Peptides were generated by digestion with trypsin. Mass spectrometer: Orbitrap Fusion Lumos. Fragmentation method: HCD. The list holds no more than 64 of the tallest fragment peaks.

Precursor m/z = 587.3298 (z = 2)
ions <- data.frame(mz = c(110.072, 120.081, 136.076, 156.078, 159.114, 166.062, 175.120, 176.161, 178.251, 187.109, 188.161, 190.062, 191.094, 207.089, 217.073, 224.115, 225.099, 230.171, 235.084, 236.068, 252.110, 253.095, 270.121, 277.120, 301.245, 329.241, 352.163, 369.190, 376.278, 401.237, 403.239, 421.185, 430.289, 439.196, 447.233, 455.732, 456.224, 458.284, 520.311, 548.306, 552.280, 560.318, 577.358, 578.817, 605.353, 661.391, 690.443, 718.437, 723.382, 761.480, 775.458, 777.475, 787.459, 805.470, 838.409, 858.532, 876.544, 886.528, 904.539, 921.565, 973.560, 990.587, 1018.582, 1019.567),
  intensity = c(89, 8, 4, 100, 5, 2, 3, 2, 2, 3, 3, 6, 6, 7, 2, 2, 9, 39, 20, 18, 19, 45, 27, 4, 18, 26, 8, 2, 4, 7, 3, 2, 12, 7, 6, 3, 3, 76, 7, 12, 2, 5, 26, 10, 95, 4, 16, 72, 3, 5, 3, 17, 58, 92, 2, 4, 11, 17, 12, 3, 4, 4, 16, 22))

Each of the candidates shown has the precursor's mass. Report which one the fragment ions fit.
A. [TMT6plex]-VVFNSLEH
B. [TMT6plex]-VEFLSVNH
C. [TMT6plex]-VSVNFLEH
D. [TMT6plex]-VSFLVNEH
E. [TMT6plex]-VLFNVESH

The peptide is [TMT6plex]-VEFLSVNH (B).

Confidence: high, 99%
Fragment assignments: 156.078 [y1 +H], 270.121 [y2 +N], 369.190 [y3 +V], 456.224 [y4 +S], 329.241 [b1 +[TMT6plex]-V], 458.284 [b2 +E], 605.353 [b3 +F], 718.437 [b4 +L], 805.470 [b5 +S], 904.539 [b6 +V], 1018.582 [b7 +N], 252.110 [y2-H2O], 253.095 [y2-NH3], 352.163 [y3-NH3], 439.196 [y4-NH3], 552.280 [y5-NH3], 787.459 [b5-H2O], 886.528 [b6-H2O], 301.245 [a1], 430.289 [a2], 577.358 [a3], 690.443 [a4], 777.475 [a5], 876.544 [a6], 990.587 [a7], 578.817 [precursor-NH3^2], 159.114 [int. SV-CO], 187.109 [int. SV], 277.120 [int. EF], 110.072 [imm. H], 120.081 [imm. F], 230.171 [tag ion]